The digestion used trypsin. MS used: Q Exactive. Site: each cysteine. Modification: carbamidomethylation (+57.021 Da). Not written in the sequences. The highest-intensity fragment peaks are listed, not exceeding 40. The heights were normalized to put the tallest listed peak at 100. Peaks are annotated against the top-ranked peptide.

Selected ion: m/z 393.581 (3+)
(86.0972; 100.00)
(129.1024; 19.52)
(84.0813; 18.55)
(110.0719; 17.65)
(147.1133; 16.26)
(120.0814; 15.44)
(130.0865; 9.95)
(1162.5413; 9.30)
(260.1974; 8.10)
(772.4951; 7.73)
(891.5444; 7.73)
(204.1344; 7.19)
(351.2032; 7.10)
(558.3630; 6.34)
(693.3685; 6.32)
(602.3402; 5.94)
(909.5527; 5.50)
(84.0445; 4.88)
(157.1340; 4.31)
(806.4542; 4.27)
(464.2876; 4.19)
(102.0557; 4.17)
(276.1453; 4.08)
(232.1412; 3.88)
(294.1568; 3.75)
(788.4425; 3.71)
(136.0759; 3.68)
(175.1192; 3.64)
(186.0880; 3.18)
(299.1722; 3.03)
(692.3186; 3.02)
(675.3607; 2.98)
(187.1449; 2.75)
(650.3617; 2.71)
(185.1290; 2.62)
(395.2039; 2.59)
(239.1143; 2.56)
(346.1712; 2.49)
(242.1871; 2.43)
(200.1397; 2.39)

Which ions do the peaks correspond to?
ion	m/z
y1 +K	147.1133
y2 +L	260.1974
y3^2 +I	187.1449
y5 +AN	558.3630
y7 +TI	772.4951
y8 +H	909.5527
b8	806.4542
y1-18	129.1024
y1-17	130.0865
y8-18	891.5444
b8-18	788.4425
a3	242.1871
IA-28 internal	157.1340
IA internal	185.1290
AN internal	186.0880
HT internal	239.1143
GVH internal	294.1568
IAN internal	299.1722
GVHT internal	395.2039
K-17 immonium	84.0813
L/I immonium	86.0972
H immonium	110.0719

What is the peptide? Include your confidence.
LGVHTIANILK
P(correct): 99%